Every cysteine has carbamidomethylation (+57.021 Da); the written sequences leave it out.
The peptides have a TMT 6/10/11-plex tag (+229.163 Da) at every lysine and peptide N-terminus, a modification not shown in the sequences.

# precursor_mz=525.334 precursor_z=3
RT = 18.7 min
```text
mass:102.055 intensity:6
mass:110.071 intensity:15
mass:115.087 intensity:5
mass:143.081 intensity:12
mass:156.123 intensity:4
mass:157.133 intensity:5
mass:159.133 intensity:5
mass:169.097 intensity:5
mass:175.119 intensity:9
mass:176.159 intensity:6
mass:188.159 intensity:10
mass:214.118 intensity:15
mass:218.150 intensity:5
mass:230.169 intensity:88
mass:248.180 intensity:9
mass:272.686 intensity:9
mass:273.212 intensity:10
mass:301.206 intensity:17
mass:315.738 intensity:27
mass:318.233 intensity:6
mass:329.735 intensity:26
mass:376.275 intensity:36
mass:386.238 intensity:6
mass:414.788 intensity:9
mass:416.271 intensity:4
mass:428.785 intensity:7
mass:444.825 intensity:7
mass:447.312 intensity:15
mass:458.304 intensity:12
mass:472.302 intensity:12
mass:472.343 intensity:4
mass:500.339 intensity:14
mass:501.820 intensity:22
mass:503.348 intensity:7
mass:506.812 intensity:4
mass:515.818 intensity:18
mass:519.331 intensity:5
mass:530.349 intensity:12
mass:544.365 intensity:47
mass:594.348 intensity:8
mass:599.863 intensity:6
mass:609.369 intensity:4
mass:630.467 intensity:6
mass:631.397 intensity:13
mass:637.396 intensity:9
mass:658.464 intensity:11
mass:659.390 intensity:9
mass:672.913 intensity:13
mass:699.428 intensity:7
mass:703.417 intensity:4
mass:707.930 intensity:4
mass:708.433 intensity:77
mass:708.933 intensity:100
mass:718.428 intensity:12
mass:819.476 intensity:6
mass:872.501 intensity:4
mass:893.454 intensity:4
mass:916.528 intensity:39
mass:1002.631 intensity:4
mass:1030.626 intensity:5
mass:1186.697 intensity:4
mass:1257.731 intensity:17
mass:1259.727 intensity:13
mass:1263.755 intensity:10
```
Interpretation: AKPTSSPAK, 0.99
Elemental formula: C62[13C]12H127N14[15N]3O19; Theoretical neutral mass: 1572.9808 Da; Explained intensity: 44%; Bond coverage: 8 of 8; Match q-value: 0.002; From protein: Treacle protein (TCOF1, Q13428); Neutral mass: 1572.980 Da; Stretches of unproven order: none
Fragment ions: y1 (376.275); y2 (447.312); y3 (544.365); y3(2+) (272.686); y4 (631.397); y5 (718.428); y6 (819.476); y7 (916.528); y8(2+) (637.396); b1 (301.206); b2 (658.464); b2(2+) (329.735); b4(2+) (428.785); b5(2+) (472.302); b6 (1030.626); b6(2+) (515.818); b8(2+) (599.863); b6-18(2+) (506.812); a1 (273.212); a2 (630.467); a6 (1002.631); precursor-18(3+) (519.331); whole tag (230.169)

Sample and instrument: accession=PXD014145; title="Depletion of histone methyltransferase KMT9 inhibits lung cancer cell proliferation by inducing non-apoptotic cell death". Source species: Homo sapiens. Sample conditions: strain: A549; material: cells; time: 3 days after transfection; medium: DMEM with 10% fetal calf serum; mixed conditions: siControl and siKMT9alpha knock-down, 4 replicates each. Proteins were digested with trypsin. How were the spectra acquired? On Q Exactive, using HCD.